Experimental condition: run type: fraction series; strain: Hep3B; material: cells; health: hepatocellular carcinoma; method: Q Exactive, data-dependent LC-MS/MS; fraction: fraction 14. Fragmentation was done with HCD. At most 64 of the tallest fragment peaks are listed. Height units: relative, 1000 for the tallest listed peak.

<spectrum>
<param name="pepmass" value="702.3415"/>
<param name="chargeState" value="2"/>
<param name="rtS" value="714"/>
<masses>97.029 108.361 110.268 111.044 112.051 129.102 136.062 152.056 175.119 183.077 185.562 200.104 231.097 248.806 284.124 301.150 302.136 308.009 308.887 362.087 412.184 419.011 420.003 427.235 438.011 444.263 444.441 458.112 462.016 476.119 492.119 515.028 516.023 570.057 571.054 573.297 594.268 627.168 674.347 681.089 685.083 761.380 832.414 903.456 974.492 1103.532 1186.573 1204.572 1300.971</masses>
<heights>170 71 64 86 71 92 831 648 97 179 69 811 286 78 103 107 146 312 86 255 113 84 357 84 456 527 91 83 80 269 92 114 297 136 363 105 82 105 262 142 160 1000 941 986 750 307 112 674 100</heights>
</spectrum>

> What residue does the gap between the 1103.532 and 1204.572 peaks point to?
Here the gap is 101.040, a match for threonine (T) with its residue mass of 101.048.

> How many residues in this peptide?
Its length is 14 residues.

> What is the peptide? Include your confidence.
AQTEAAASTEPATR
Confidence in the match: near certain
Next best: none close

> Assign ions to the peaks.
{"761.380": "y7", "903.456": "y9", "832.414": "y8", "200.104": "b2", "974.492": "y10", "1204.572": "y12", "444.263": "y4", "1103.532": "y11", "231.097": "TE internal", "674.347": "y6", "183.077": "b2-NH3", "302.136": "TEA internal", "412.184": "b4-H2O", "1186.573": "y12-H2O", "301.150": "b3", "573.297": "y5", "284.124": "b3-NH3", "175.119": "y1", "427.235": "y4-NH3"}

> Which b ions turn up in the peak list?
b2 and b3.

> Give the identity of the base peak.
m/z 761.380 corresponds to y7, i.e. the last 7 residues (STEPATR), charge 1+.